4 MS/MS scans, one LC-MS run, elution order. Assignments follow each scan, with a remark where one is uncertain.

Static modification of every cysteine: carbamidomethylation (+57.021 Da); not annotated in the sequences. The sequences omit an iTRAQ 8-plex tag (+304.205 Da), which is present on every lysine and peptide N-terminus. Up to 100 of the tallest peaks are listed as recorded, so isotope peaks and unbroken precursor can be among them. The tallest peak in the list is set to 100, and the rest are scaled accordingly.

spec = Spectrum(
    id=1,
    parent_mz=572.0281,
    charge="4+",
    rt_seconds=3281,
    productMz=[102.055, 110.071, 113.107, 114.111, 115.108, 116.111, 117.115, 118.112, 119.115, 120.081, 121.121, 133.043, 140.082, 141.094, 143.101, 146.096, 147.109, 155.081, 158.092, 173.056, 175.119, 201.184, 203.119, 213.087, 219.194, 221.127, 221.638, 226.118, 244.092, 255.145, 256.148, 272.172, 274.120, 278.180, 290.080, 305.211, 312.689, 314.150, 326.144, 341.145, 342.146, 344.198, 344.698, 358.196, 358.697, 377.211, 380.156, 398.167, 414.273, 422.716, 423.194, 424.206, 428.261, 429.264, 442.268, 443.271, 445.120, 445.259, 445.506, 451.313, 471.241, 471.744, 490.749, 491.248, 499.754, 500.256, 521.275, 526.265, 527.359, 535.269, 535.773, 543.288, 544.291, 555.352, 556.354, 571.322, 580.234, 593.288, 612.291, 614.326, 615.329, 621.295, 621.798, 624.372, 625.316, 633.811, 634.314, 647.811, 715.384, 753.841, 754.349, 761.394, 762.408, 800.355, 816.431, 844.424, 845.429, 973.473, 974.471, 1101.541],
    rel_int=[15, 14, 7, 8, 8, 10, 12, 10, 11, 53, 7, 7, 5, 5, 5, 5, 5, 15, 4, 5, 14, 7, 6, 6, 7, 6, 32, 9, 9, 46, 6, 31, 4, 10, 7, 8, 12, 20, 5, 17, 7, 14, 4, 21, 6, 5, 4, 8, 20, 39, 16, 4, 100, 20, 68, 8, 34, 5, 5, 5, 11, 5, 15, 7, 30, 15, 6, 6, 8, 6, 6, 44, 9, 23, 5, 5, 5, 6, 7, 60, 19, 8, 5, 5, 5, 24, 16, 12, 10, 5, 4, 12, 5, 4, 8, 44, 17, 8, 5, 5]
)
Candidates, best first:
  HLCEPGADGAE(-18.01)TFADGVPR (0.70)
  HLCEPGAD(-18.01)GAETFADGVPR (0.15)
Localization is not certain.
Identified fragments for the leading candidate: y1 175.119, y2 272.172, y4 428.261, y5 543.288, y6 614.326, y7 761.394, y9 973.473, y11 1101.541, b1 442.268, b1 2+ 221.638, b2 555.352, b2 2+ 278.180, b3 715.384, b3 2+ 358.196, b4 844.424, b4 2+ 422.716, b5 2+ 471.241, b6 2+ 499.754, b7 2+ 535.269, b9 2+ 621.295, y1-NH3 158.092, y2-NH3 255.145, y5-NH3 526.265, b6-H2O 2+ 490.749, b9-H2O 2+ 612.291, b10-H2O 2+ 647.811, b12-H2O 2+ 753.841, a1 414.273, a2 527.359, a4 816.431, internal-PG 155.081, internal-DG 173.056, internal-E(-18.01)T 213.087, internal-PGA 226.118, internal-GAD 244.092, internal-LC 274.120, internal-CE 290.080, internal-PGAD 341.145, internal-PGADG 398.167, imm E 102.055, imm H 110.071, imm C(cam) 133.043, tag ion 305.211, tag reporter 113.107, tag reporter 114.111, tag reporter 115.108, tag reporter 116.111, tag reporter 117.115, tag reporter 118.112, tag reporter 119.115, tag reporter 121.121, y2-NH3 iso1 256.148, internal-PGAD iso1 342.146, b3 2+ iso1 358.697, y4 iso1 429.264, b1 iso1 443.271, b5 2+ iso1 471.744, b6-H2O 2+ iso1 491.248, b6 2+ iso1 500.256, b7 2+ iso1 535.773, y5 iso1 544.291, b2 iso1 556.354, y6 iso1 615.329, b9 2+ iso1 621.798, b12-H2O 2+ iso1 754.349, y7 iso1 762.408, b4 iso1 845.429, y9 iso1 974.471

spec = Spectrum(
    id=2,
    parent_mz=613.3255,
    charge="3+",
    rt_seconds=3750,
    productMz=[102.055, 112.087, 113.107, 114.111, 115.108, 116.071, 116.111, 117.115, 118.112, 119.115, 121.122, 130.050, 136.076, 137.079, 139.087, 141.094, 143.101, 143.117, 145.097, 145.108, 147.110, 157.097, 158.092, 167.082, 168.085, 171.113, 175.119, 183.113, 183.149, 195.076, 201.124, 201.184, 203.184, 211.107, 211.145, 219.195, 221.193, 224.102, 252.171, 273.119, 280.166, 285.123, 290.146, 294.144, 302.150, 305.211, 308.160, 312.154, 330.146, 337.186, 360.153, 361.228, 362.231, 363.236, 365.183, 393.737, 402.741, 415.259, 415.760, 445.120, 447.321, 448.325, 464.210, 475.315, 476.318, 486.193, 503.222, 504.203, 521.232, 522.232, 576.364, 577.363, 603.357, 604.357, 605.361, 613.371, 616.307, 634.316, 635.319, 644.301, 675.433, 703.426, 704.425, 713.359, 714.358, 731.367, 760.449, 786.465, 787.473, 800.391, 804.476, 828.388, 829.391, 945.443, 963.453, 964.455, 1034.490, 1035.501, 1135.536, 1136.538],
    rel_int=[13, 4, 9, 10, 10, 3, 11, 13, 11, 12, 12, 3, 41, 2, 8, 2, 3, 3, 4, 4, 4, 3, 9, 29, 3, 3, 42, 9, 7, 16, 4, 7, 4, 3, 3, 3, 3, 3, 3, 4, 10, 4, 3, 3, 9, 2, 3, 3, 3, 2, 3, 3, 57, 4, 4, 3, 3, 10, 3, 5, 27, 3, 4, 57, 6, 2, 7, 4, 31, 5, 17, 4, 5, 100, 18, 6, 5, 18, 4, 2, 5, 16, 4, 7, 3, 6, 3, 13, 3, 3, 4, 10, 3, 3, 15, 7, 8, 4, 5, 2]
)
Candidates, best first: no confident match

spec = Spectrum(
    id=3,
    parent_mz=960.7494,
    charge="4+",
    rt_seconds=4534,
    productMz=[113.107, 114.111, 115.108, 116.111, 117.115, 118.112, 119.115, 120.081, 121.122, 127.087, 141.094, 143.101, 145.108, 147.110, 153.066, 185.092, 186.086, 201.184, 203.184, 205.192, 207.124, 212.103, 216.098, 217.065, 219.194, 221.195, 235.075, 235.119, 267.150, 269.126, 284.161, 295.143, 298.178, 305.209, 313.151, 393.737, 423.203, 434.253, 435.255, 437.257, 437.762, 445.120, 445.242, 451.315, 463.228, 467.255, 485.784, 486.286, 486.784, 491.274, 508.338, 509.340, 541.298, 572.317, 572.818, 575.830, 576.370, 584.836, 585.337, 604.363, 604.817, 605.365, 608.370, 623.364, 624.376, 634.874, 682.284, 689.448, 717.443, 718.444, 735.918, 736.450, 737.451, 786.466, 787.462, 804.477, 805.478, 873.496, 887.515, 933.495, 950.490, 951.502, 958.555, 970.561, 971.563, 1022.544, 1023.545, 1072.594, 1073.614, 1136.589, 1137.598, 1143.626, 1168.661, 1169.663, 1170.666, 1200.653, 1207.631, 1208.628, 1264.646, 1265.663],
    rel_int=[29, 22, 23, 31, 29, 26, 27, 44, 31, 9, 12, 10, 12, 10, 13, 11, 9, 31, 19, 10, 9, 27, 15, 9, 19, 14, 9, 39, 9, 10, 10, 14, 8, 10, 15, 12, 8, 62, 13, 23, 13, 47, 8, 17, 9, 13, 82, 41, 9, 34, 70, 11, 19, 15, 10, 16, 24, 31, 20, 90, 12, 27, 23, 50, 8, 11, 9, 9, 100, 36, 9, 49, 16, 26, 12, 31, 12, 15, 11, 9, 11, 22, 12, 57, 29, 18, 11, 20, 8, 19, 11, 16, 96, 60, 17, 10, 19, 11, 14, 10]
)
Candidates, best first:
  EGLLSM(+15.99)ANAGPNTN(+0.98)GSQFFITTVPTPHLDGK (0.55)
  EGLLSM(+15.99)ANAGPNTNGSQFFITTVPTPHLDGK isolated at M+1 (0.20)
  EGLLSM(+15.99)ANAGPN(+0.98)TNGSQFFITTVPTPHLDGK (0.10)
Either deamidation, or the instrument picked a heavier isotope.
Identified fragments for the leading candidate: y1 451.315, y2 508.338, y3 623.364, y4 736.450, y5 2+ 437.257, y6 970.561, y6 2+ 485.784, y8 1168.661, y8 2+ 584.836, b1 434.253, b2 491.274, b3 604.363, b4 717.443, b5 804.477, b6 951.502, b7 1022.544, b8 1136.589, b9 1207.631, b10 1264.646, y4-H2O 718.444, y8-H2O 2+ 575.830, b5-H2O 786.466, b6-CH4SO 887.515, b6-H2O 933.495, b7-CH4SO 958.555, b8-CH4SO 1072.594, b9-CH4SO 1143.626, b10-CH4SO 1200.653, a3 576.370, a4 689.448, internal-AN 186.086, internal-PH-CO 207.124, internal-PN 212.103, internal-NT 216.098, internal-SM(+15.99)-H2O 217.065, internal-SM(+15.99) 235.075, internal-PH 235.119, internal-FF-CO 267.150, internal-GPN 269.126, internal-FF 295.143, internal-TVP 298.178, internal-PNT 313.151, internal-QFF 423.203, internal-PHLD 463.228, tag ion 305.209, tag reporter 113.107, tag reporter 114.111, tag reporter 115.108, tag reporter 116.111, tag reporter 117.115, tag reporter 118.112, tag reporter 119.115, tag reporter 121.122, b1 iso1 435.255, y5 2+ iso1 437.762, y6 2+ iso1 486.286, y6 2+ iso2 486.784, y2 iso1 509.340, y8 2+ iso1 585.337, b3 iso1 605.365, y3 iso1 624.376, y4 iso1 737.451, b5-H2O iso1 787.462, b5 iso1 805.478, y6 iso1 971.563, b7 iso1 1023.545, b8-CH4SO iso1 1073.614, b8 iso1 1137.598, y8 iso1 1169.663, y8 iso2 1170.666, b9 iso1 1208.628, b10 iso1 1265.663

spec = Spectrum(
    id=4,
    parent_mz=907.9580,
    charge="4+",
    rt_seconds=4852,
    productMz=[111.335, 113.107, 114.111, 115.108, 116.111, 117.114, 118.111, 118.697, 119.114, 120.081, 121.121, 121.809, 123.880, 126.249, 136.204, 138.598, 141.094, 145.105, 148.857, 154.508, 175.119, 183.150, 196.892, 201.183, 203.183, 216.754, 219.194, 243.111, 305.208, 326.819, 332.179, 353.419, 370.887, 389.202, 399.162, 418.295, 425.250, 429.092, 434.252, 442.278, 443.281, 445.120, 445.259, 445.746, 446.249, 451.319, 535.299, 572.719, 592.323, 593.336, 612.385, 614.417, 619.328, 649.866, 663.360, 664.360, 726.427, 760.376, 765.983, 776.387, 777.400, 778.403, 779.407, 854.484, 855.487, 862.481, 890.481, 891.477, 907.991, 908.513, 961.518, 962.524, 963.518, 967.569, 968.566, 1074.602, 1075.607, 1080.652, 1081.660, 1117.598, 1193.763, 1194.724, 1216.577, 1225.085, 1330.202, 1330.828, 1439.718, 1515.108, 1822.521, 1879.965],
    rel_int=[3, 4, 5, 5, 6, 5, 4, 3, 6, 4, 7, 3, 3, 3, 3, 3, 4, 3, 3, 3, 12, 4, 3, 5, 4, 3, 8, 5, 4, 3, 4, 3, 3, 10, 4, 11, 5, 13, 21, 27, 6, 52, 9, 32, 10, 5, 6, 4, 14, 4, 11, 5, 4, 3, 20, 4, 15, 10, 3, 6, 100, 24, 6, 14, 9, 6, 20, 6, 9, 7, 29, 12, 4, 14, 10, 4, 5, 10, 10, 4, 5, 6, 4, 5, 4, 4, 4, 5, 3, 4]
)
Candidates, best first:
  ETGANLAICQWGFDDEAN(+0.98)HLLLQNGLPAVR isolated at M+1 (0.70)
  ETGANLAICQ(+0.98)WGFDDEANHLLLQNGLPAVR isolated at M+1 (0.15)
  ETGANLAICQWGFDDEANHLLLQNGLPAVR isolated at M+2 (0.05)
Either deamidation, or the instrument picked a heavier isotope.
Identified fragments for the leading candidate: y1 175.119, y4 442.278, y6 612.385, y7 726.427, y8 854.484, y9 967.569, y10 1080.652, y11 1193.763, b1 434.252, b2 535.299, b3 592.323, b4 663.360, b5 777.400, b6 890.481, b7 961.518, b8 1074.602, y4-NH3 425.250, b5-NH3 760.376, a6 862.481, internal-QN 243.111, tag ion 305.208, tag reporter 113.107, tag reporter 114.111, tag reporter 115.108, tag reporter 116.111, tag reporter 117.114, tag reporter 118.111, tag reporter 119.114, tag reporter 121.121, y4 iso1 443.281, b3 iso1 593.336, b4 iso1 664.360, b5 iso1 778.403, b5 iso2 779.407, y8 iso1 855.487, b6 iso1 891.477, b7 iso1 962.524, b7 iso2 963.518, y9 iso1 968.566, b8 iso1 1075.607, y10 iso1 1081.660

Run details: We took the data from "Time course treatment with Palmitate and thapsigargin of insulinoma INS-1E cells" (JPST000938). The origin of the sample is Rattus rattus. The sample: material: INS-1E insulinoma cells; strain: INS-1E. Protease for the digest: trypsin. Acquisition details: instrument LTQ Orbitrap Velos, fragmentation HCD.